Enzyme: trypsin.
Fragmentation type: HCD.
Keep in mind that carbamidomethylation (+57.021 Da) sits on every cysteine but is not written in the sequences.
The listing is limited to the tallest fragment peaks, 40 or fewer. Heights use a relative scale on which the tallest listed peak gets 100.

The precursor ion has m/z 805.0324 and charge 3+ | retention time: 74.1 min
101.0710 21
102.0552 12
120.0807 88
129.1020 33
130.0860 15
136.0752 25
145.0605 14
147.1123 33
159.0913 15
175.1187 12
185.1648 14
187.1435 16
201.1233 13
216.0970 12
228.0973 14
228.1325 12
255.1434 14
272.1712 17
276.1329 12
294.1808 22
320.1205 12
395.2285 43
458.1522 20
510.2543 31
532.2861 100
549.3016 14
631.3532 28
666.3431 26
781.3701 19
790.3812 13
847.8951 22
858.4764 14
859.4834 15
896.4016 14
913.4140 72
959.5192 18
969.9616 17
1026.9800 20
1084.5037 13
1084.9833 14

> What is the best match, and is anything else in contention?
GSTDNLMDDIERAVDDGVN[Deamidated]TFK
Certainty: secure

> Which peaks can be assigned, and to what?
147.1123 (y(1)), 294.1808 (y(2)), 395.2285 (y(3)), 510.2543 (y(4)), 666.3431 (y(6)), 781.3701 (y(7)), 896.4016 (y(8)), 790.3812 (y(14)^2+), 847.8951 (y(15)^2+), 913.4140 (y(16)^2+), 969.9616 (y(17)^2+), 1026.9800 (y(18)^2+), 145.0605 (b(2)), 129.1020 (y(1)-H2O), 130.0860 (y(1)-NH3), 228.0973 (b(3)-H2O), 458.1522 (b(5)-NH3), 228.1325 (int. NL), 102.0552 (imm(E)), 120.0807 (imm(F))

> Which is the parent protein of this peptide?
T-complex protein 1 subunit theta (CCT8, P50990), residues 379 to 400.

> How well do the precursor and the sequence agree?
Theoretical m/z 805.0323; mass error +0.1 ppm.

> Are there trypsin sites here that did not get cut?
Uncut after R12; total 1.

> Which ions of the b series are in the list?
b2.